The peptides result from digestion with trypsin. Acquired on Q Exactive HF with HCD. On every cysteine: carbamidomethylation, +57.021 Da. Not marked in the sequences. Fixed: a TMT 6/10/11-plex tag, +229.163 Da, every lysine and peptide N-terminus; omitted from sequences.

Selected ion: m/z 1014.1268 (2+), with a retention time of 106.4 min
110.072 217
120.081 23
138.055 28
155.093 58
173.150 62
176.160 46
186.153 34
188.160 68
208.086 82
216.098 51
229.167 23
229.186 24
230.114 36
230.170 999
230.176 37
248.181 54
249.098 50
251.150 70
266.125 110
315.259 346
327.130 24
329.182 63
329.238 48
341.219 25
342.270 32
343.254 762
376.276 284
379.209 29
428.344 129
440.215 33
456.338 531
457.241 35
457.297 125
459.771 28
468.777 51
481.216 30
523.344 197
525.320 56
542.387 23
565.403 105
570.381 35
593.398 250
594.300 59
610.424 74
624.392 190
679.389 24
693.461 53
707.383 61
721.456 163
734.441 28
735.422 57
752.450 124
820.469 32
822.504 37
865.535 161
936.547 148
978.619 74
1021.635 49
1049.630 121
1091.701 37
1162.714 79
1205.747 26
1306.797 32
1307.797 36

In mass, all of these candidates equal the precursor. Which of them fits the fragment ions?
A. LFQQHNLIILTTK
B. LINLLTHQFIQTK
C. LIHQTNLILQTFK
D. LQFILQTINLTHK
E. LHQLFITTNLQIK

Candidate C. Matched b and y ions by option: 2 for A, 6 for B, 19 for C, 2 for D and 4 for E.

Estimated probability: 99%
Peak identities:
* 230.170 = tag ion
* 343.254 = b1
* 456.338 = b2
* 315.259 = a1
* 376.276 = y1
* 593.398 = b3
* 110.072 = Imm-H
* 523.344 = y2
* 624.392 = y3
* 721.456 = b4
* 865.535 = y5
* 936.547 = b6
* 428.344 = a2
* 752.450 = y4
* 1049.630 = b7
* 266.125 = HQ internal
* 565.403 = a3
* 1162.714 = b8
* 978.619 = y6
* 251.150 = IH internal
* 329.182 = TNL internal
* 735.422 = y4-NH3
* 525.320 = b7(2+)
* 693.461 = a4
* 216.098 = TN internal
* 468.777 = b6(2+)
* 1021.635 = a7
* 1091.701 = y7
* 822.504 = b5
* 230.114 = QT internal
* 1307.797 = y9 isotope
* 457.241 = QTNL internal
* 1306.797 = y9
* 481.216 = HQTN internal
* 379.209 = IHQ internal
* 459.771 = b6-H2O(2+)
* 734.441 = y4-H2O
* 1205.747 = y8
* 341.219 = NLI internal
* 120.081 = Imm-F